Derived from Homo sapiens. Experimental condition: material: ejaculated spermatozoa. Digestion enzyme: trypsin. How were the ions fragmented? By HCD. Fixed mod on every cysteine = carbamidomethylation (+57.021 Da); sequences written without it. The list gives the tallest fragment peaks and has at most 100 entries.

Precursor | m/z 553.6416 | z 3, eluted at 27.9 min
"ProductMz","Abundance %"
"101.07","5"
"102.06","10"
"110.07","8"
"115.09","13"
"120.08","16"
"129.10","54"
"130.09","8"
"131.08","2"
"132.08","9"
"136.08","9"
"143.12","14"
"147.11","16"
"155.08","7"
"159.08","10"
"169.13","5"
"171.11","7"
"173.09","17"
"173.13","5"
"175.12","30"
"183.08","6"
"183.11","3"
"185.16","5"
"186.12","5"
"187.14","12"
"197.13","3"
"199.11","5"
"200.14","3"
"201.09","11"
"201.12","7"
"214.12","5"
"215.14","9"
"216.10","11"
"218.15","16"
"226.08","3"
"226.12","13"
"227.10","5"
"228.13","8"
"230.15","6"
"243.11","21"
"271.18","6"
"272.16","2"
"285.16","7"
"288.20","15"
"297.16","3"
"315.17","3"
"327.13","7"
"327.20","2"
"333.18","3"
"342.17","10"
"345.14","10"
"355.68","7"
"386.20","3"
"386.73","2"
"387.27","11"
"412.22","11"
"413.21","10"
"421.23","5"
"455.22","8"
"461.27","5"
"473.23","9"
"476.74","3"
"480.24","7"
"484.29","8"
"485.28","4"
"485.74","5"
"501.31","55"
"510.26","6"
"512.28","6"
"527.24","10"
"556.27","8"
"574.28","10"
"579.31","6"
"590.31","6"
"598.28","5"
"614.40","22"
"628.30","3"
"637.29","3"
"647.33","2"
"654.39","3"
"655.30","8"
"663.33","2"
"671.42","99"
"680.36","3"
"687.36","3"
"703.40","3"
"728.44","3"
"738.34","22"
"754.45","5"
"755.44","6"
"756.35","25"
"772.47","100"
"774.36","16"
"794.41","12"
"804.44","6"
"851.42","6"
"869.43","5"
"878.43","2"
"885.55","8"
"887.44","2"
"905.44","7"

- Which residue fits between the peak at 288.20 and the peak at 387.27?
  The gap comes to 99.07. The residue that fits is valine (V), residue mass 99.07.

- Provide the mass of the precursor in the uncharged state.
  Subtract 1.00728 from the m/z and multiply the result by 3: 1657.903 Da.

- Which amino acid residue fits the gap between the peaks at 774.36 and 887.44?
  It works out to 113.08, which fits leucine or isoleucine (L/I) (residue mass 113.08).

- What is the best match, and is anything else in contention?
  Q[+0.9840]ATKDAGTITGLNVLR - 99%

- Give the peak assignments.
  772.47 y7
671.42 y6
501.31 y4
175.12 y1
756.35 b8-H2O
614.40 y5
173.09 a2
774.36 b8
288.20 y2
143.12 int(GL-CO)
187.14 int(TI-CO)
412.22 b4-H2O
201.09 b2
387.27 y3
527.24 b5-H2O
159.08 int(GT)
102.06 a1
345.14 int(DAGT)
215.14 int(TI)
228.13 int(LN)
885.55 y8
655.30 b7-H2O
484.29 y4-NH3
285.16 int(GLN)
171.11 int(GL)
230.15 int(TK)
271.18 y2-NH3
183.08 b2-H2O
755.44 y7-NH3
598.28 b6-H2O
869.43 b9-H2O
214.12 int(NV)
186.12 int(NV-CO)
754.45 y7-H2O
485.74 b10-H2O²⁺
197.13 int(TI-H2O)
315.17 int(KDA)
386.20 int(TGLN)
654.39 y6-NH3
200.14 int(LN-CO)
887.44 b9
386.73 y7²⁺
327.20 int(LNV)
131.08 int(GT-CO)
272.16 int(GTI)

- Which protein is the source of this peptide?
  Heat shock-related 70 kDa protein 2 (HSPA2, P54652), residues 157 to 172.